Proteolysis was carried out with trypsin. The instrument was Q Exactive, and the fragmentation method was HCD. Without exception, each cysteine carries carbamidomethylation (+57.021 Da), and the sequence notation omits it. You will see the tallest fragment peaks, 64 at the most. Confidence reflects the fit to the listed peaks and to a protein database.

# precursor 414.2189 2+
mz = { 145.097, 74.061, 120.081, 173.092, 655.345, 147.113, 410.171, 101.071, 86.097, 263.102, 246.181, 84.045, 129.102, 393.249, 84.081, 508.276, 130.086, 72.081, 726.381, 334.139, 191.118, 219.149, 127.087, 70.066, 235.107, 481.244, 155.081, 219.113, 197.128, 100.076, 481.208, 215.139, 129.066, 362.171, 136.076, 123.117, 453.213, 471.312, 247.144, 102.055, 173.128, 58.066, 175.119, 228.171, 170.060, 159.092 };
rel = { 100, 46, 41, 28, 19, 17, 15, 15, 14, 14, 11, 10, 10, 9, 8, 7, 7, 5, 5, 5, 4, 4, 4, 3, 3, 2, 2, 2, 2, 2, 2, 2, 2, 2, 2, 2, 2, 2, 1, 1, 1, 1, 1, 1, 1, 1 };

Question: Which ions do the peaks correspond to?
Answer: imm V (72.081) | a1 (74.061) | imm K-NH3 (84.081) | imm F (120.081) | y1-H2O (129.102) | y1-NH3 (130.086) | a2 (145.097) | y1 (147.113) | b2-H2O (155.081) | b2 (173.092) | internal AF-CO (191.118) | internal AF (219.113) | internal FV-CO (219.149) | y2-H2O (228.171) | internal FD-CO (235.107) | y2 (246.181) | internal FV (247.144) | internal FD (263.102) | internal AFD (334.139) | internal DFV (362.171) | y3 (393.249) | internal FDF (410.171) | internal AFDF (481.208) | y4 (508.276) | y5 (655.345) | y6 (726.381)

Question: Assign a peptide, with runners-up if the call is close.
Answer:
1. TAFDFVK (secure)

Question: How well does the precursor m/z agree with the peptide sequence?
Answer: We calculate m/z 414.2185, so the error is +0.9 ppm.

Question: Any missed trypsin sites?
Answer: Missed cleavages: none.